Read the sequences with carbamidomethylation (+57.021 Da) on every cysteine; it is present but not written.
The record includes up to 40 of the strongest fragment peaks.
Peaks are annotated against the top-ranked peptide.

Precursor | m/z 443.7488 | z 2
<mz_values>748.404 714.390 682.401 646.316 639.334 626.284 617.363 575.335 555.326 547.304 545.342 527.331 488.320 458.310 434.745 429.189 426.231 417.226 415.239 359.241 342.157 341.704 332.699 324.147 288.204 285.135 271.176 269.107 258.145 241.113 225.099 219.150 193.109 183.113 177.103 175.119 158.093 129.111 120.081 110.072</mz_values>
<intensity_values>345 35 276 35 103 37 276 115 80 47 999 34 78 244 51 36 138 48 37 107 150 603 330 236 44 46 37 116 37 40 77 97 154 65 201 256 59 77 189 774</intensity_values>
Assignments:
110.072: immonium H
120.081: immonium F
158.093: y1-NH3
175.119: y1
177.103: a2
225.099: int HS
258.145: int SVA
271.176: y2-NH3
285.135: int FH
288.204: y2
324.147: b3-H2O
332.699: y6-H2O^2+
341.704: y6^2+
342.157: b3
359.241: y3
415.239: y7^2+
429.189: b4
434.745: precursor-H2O^2+
458.310: y4
527.331: y5-H2O
545.342: y5
682.401: y6
Sequences that fit:
1. GFHSVALR, probability 99%
Modified residues: none
Monoisotopic mass: 885.4821 Da
Share of listed intensity explained: 72%
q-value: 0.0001
From protein: Probable dioxygenase protein (RHE_CH03241, Q2K581)
Protein's organism: Rhizobium etli
Stretches of unproven order: none

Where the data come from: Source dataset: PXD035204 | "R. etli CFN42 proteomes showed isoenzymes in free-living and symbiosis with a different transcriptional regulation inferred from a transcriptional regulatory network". The sample was prepared from Rhizobium etli CFN 42. Recorded for this sample: strain: CFN42; material: free-living cells; setting: free-living culture; time: 6 h growth; medium: minimal medium with ammonium chloride and succinate. The proteins had been digested by trypsin. The instrument was LTQ, and the fragmentation method was HCD.